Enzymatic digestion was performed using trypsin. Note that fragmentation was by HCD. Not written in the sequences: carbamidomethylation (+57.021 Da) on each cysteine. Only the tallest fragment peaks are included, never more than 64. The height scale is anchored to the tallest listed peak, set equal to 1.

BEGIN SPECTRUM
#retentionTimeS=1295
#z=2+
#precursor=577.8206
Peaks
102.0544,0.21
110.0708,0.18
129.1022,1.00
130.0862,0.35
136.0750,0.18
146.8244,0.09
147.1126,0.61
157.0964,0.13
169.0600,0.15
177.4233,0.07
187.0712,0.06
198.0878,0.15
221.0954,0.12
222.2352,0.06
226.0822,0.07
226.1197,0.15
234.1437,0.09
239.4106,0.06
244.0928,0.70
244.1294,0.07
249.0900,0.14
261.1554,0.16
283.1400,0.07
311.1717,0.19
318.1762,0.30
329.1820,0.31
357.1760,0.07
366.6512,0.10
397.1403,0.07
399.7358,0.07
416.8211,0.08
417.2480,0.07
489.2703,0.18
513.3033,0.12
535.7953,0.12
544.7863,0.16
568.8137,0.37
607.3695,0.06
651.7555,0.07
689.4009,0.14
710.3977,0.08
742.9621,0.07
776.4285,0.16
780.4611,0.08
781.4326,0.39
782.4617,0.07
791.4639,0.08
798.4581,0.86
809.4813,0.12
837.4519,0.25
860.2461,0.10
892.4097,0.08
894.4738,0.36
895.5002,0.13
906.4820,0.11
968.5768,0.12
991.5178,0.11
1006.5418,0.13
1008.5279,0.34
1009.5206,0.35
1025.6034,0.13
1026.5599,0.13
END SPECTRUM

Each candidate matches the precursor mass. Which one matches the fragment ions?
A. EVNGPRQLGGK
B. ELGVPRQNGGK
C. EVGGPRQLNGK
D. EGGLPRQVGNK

Pick D, EGGLPRQVGNK. Match counts for b and y ions: 6 for A, 6 for B, 6 for C and 15 for D.

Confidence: near certain
Fragment ions:
129.10  y1-H2O
798.46  y7
244.09  b3
147.11  y1
781.43  y7-NH3
568.81  p-H2O++
894.47  b9
130.09  y1-NH3
1008.53  b10
329.18  a4
318.18  y3
837.45  b8
102.05  a1
261.16  y2
169.06  b2-H2O
1025.60  y10
157.10  VG internal
513.30  y10++
968.58  y9
357.18  b4
399.74  y7++
244.13  y2-NH3
417.25  y4
226.08  b3-H2O
187.07  b2